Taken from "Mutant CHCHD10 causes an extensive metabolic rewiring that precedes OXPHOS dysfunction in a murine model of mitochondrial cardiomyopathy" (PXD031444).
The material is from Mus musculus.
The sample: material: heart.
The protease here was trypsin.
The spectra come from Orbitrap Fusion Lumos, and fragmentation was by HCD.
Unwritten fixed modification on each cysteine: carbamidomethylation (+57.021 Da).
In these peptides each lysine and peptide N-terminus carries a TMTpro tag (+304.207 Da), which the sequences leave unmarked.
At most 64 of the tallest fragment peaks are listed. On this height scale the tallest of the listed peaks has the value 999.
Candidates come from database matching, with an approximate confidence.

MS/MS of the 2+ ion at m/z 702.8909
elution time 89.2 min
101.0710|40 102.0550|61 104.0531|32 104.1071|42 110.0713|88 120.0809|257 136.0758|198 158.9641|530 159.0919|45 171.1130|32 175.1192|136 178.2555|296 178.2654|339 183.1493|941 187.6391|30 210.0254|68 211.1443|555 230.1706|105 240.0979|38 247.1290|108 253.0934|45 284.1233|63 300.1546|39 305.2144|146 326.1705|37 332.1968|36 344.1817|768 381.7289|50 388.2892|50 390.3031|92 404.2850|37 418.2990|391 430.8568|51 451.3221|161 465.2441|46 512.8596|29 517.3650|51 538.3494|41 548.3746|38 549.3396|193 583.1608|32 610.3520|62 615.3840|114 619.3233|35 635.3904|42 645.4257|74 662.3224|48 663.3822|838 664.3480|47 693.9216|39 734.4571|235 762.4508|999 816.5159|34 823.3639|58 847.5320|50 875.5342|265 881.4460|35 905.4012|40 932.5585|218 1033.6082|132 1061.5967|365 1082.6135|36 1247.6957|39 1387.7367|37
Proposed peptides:
1. IMNVIGEPID | confident, 99%
Modified residues: only the fixed ones
Theoretical neutral mass: 1403.7655 Da
Matched intensity: 64%
Bonds covered: 8 of 9
Protein: ATP synthase F(1) complex catalytic subunit beta, mitochondrial (Atp5f1b, P56480)
Measured neutral mass: 1403.767 Da
Peptide ends: one end was not made by the enzyme
Fragment assignments:
E immonium: 102.0550
M immonium: 104.0531
int IG: 171.1130
int PI-CO: 183.1493
int PI: 211.1443
y2+: 247.1290
int GEP: 284.1233
int IGE: 300.1546
intact tag: 305.2144
y3-H2O+: 326.1705
y3+: 344.1817
a1+: 390.3031
b1+: 418.2990
b2+: 549.3396
a3+: 635.3904
b3+: 663.3822
a4+: 734.4571
b4+: 762.4508
b5+: 875.5342
b6+: 932.5585
a7+: 1033.6082
b7+: 1061.5967